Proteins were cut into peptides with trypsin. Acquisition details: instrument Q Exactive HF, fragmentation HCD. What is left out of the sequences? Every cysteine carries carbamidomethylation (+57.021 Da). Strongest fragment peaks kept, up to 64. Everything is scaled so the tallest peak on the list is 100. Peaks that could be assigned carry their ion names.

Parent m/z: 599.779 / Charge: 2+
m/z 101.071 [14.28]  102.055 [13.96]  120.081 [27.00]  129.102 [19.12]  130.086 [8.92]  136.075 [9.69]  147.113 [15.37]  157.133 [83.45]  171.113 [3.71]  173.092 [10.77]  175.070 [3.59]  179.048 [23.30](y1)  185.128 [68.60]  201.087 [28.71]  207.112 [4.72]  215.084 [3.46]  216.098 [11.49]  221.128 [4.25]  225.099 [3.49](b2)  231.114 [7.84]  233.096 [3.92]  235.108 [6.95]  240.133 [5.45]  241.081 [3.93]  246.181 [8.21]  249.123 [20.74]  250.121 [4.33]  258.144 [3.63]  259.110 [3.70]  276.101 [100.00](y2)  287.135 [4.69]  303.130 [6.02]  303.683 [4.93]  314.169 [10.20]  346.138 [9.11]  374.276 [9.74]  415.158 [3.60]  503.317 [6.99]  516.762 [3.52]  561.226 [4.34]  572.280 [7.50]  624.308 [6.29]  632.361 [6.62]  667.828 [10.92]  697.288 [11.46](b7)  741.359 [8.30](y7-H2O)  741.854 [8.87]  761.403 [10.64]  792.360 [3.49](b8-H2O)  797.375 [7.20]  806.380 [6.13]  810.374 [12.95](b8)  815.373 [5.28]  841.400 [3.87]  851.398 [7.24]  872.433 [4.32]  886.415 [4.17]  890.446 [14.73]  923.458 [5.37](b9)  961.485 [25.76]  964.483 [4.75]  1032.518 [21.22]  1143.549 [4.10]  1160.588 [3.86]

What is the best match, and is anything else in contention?
SHNTDAALLPC
Probability correct: 99%
Runners-up: none in contention

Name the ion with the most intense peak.
At m/z 276.101: y2, corresponding to the last 2 residues (PC), charge 1+.

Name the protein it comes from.
Phosphorylase b kinase regulatory subunit beta (PHKB, Q93100), residues 289 to 299.